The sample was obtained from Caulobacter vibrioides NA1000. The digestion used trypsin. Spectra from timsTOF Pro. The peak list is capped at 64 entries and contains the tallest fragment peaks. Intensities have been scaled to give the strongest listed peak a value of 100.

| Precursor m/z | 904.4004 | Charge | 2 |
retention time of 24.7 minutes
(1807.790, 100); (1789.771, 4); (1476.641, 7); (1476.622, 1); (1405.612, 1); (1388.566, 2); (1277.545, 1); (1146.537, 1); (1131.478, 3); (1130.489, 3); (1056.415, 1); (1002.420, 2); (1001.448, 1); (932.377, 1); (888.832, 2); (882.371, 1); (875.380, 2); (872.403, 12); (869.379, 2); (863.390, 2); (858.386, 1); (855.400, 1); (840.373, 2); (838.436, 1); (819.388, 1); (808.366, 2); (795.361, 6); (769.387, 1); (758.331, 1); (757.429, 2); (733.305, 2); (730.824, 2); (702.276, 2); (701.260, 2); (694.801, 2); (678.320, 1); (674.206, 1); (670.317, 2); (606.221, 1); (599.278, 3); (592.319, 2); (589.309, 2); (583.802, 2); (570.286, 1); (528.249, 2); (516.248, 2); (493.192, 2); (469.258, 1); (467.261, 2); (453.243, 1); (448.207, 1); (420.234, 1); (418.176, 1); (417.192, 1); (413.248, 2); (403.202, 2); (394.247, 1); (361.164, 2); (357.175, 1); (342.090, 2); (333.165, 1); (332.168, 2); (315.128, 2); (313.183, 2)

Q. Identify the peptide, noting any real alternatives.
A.
1. AM(+15.99)IAQFEDESAADHTR 99%

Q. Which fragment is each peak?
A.
* 332.168 = b3+
* 403.202 = b4+
* 467.261 = b5-CH4SO+
* 528.249 = y4+
* 599.278 = y5+
* 670.317 = y6+
* 678.320 = b6+
* 694.801 = y12-NH3++
* 795.361 = y14++
* 869.379 = y8-NH3+
* 872.403 = parent-CH4SO++
* 1001.448 = y9+
* 1130.489 = y10+
* 1277.545 = y11+
* 1388.566 = y12-NH3+
* 1405.612 = y12+
* 1476.641 = y13+
* 1807.790 = parent+

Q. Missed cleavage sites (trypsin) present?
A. Missed sites: 0.

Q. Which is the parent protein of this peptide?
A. N-acetyl-gamma-glutamyl-phosphate reductase (argC, B8H555), residues 156 to 171.